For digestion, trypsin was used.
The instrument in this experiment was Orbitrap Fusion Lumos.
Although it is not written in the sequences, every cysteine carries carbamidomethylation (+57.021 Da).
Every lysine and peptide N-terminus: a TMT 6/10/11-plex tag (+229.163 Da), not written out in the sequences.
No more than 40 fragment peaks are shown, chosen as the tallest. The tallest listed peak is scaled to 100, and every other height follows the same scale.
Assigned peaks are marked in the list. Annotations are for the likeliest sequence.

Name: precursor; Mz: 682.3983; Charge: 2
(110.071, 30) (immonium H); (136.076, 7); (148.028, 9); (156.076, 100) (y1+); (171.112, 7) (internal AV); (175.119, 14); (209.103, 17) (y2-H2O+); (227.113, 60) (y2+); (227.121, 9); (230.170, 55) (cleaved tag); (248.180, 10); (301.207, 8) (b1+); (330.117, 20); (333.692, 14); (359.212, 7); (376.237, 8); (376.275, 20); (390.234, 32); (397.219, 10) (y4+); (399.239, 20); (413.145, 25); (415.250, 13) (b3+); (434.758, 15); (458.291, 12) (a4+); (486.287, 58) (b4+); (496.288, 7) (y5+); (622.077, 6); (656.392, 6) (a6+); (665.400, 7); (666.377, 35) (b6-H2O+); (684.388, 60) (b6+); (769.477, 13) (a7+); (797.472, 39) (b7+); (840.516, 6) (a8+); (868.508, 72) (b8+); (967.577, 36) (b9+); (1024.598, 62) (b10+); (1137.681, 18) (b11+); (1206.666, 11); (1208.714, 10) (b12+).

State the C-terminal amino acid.
H, that is, histidine.

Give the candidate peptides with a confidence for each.
AGGAPTLAVGIAH
Probability correct: 0.99

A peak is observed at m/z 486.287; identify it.
You are looking at b4+ at m/z 486.287, which corresponds to the first 4 residues (AGGA), charge 1+.

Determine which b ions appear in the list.
b1, b3, b4, b6, b7, b8, b9, b10, b11 and b12.